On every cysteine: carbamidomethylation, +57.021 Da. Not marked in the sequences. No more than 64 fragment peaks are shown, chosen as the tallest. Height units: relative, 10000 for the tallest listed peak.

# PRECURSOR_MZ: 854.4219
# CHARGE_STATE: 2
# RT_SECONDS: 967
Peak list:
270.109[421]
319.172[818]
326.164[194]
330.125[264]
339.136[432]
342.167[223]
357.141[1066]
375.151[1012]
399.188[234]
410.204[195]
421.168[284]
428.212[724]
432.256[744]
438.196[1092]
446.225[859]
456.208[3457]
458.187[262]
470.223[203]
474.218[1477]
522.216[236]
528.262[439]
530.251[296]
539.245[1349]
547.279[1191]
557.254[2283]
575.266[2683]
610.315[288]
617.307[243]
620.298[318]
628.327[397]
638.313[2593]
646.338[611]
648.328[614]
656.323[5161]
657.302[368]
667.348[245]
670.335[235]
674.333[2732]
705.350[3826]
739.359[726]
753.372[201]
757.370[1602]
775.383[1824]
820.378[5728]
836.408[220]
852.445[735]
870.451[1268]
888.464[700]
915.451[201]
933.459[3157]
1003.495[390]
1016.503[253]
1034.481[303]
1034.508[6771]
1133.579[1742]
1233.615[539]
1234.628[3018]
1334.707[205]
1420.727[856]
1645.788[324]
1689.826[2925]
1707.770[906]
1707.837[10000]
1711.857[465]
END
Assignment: GTESVTVTLN(deam)GTDISGR (99%)
Chemical formula: C69H118N20O30
Monoisotopic mass: 1706.8323 Da
Precursor mass error: -1.8 ppm
Matched intensity: 79%
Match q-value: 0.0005
Protein: Outer membrane autotransporter barrel domain protein (Amuc_0687, B2UPY9)
Protein positions: 614-630
Residues whose order the peaks leave open: G1-E3, S15-R17
Identified fragments: b3-H2O = 270.109, y3 = 319.172, b4-H2O = 357.141, b4 = 375.151, y4 = 432.256, a5 = 446.225, b5-H2O = 456.208, b5 = 474.218, y5-NH3 = 530.251, y5 = 547.279, b6-H2O = 557.254, b6 = 575.266, a7 = 646.338, y6 = 648.328, b7-H2O = 656.323, y13^2 = 667.348, b7 = 674.333, y7 = 705.350, b8-H2O = 757.370, b8 = 775.383, y8 = 820.378, b9-H2O = 870.451, b9 = 888.464, y9-H2O = 915.451, y9 = 933.459, b10 = 1003.495, y10-H2O = 1016.503, y10 = 1034.508, y11 = 1133.579, y12 = 1234.628, y14 = 1420.727, parent = 1707.837

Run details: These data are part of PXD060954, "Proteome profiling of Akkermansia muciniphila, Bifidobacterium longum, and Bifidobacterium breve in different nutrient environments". The sample was prepared from Akkermansia muciniphila ATCC BAA-835. Protease for the digest: trypsin. Source instrument: timsTOF Pro.